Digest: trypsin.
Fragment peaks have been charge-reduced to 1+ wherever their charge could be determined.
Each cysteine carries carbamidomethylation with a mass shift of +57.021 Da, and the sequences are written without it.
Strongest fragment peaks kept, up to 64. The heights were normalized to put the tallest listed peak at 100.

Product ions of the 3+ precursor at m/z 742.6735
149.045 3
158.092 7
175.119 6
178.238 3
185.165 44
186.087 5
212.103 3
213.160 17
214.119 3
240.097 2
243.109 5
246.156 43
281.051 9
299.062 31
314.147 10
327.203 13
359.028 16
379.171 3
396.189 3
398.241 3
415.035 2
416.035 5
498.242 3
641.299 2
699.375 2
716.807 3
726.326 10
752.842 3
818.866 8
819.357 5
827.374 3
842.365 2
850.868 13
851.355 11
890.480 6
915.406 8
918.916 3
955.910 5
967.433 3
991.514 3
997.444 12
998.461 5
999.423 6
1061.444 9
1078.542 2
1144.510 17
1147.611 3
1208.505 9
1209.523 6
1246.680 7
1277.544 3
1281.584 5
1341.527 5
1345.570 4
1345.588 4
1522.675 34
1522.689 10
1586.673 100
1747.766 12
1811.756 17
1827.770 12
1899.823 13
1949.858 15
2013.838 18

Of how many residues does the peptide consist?
The peptide is 20 residues long.

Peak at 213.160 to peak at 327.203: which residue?
The spacing comes out at 114.043. That corresponds to asparagine (N), residue mass 114.043.

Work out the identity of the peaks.
175.119 y1
246.156 y2
726.326 y6
827.374 y7
1061.444 y9
1208.505 y10
1345.570 y11
716.807 y12²⁺
1586.673 y14
850.868 y15²⁺
1899.823 y17
2013.838 y18
213.160 b2
327.203 b3
398.241 b4
158.092 y1-NH3
997.444 y9-CH4SO
1144.510 y10-CH4SO
1522.675 y14-CH4SO
818.866 y15-CH4SO²⁺
1811.756 y16-NH3
1949.858 y18-CH4SO
185.165 a2
186.087 internal-NA
212.103 internal-NP
214.119 internal-VN
243.109 internal-QN
314.147 internal-NAQ
379.171 internal-PGSH

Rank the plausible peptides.
LVNAQNPGSHFM(ox)STSMFDAR 0.99

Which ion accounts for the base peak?
You are looking at y14 at m/z 1586.673, which corresponds to the last 14 residues (PGSHFMSTSMFDAR), charge 1+.

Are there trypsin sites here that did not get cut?
Zero missed sites.

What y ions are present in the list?
y1, y2, y6, y7, y9, y10, y11, y12, y14, y15, y17 and y18.

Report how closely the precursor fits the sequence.
A theoretical m/z of 742.6737 puts the error at -0.3 ppm.